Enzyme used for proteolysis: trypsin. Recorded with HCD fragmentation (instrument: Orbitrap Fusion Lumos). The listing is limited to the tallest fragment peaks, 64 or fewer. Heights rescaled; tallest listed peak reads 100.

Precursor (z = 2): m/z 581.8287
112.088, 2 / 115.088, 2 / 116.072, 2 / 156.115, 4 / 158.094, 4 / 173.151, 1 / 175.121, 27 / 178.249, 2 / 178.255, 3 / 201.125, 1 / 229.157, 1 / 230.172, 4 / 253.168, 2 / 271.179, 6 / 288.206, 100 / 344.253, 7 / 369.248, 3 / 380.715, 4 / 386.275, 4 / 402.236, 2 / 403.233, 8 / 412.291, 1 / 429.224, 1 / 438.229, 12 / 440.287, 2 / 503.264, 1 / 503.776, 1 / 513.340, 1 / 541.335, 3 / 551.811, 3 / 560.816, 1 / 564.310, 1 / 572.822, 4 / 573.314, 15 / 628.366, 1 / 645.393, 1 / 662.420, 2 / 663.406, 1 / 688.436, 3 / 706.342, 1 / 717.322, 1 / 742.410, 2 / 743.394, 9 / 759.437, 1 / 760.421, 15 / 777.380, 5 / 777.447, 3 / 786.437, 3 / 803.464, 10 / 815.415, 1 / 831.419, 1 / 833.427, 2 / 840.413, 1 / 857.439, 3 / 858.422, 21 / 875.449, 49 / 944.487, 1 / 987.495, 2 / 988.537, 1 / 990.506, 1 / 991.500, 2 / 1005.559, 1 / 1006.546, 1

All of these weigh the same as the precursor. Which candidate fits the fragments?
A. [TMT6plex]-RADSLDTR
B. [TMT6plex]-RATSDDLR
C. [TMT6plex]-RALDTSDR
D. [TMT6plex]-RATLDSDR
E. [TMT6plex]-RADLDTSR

B: [TMT6plex]-RATSDDLR. Tally of matched b and y ions: 5 for A, 12 for B, 5 for C, 5 for D and 5 for E.

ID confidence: 0.99
Interpreted peaks:
mz,ion
288.206,y2
875.449,b6
175.121,y1
858.422,b6-NH3
573.314,prec-NH3^2+
760.421,b5
438.229,b6^2+
743.394,b5-NH3
403.233,y3
271.179,y2-NH3
777.380,y7
230.172,intact tag
386.275,b1
158.094,y1-NH3
380.715,b5^2+
572.822,prec-H2O^2+
857.439,b6-H2O
541.335,b3-NH3
112.088,R-NH3 immonium
440.287,b2-NH3
742.410,b5-H2O
628.366,b4-NH3
429.224,b6-H2O^2+
988.537,b7
645.393,b4
706.342,y6